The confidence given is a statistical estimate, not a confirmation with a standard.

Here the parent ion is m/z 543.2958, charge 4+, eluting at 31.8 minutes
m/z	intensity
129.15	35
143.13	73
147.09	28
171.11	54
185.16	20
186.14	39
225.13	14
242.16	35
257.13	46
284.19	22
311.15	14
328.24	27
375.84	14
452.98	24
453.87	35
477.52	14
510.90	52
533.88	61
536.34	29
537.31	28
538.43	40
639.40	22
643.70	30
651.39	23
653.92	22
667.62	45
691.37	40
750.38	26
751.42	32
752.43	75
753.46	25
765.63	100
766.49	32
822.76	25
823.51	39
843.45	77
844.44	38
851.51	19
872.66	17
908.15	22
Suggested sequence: VAANAVDPKNDSHVLIELHK
Estimated confidence: 99%
Elemental formula: C95H156N28O30
Monoisotopic mass: 2169.1542 Da
Precursor mass error: -0.1 ppm
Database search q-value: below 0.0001
Source protein: Cdc42-interacting protein 4 (TRIP10, Q15642)
Protein positions: 254-273
Organism: Homo sapiens
Order taken from the database: V6-D7, P8-H13, I16-L18
Labelled peaks:
129.15	35	y1-H2O
143.13	73	a2
147.09	28	y1
171.11	54	b2
185.16	20	n/a
186.14	39	n/a
225.13	14	n/a
242.16	35	b3
257.13	46	n/a
284.19	22	y2
311.15	14	n/a
328.24	27	a4
375.84	14	n/a
452.98	24	n/a
453.87	35	n/a
477.52	14	n/a
510.90	52	y13+++
533.88	61	n/a
536.34	29	n/a
537.31	28	n/a
538.43	40	n/a
639.40	22	y5
643.70	30	y17+++ or y11-H2O++
651.39	23	b13-H2O++
653.92	22	n/a
667.62	45	y18+++
691.37	40	y19+++
750.38	26	n/a
751.42	32	n/a
752.43	75	y6
753.46	25	y6 iso1
765.63	100	y13++
766.49	32	n/a
822.76	25	y14++ or b16++
823.51	39	n/a
843.45	77	n/a
844.44	38	n/a
851.51	19	y7
872.66	17	y15++
908.15	22	y16++

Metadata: Material from Homo sapiens was analysed. Sample conditions: strain: HEK; material: cell lysate; extract: GFP-Trap immunoprecipitation, on-bead trypsin/LysC digest; time: 2 days after transfection. Protease: trypsin. Spectra from Orbitrap Fusion, fragmentation method HCD. Fragment tolerance: 0.5 m/z.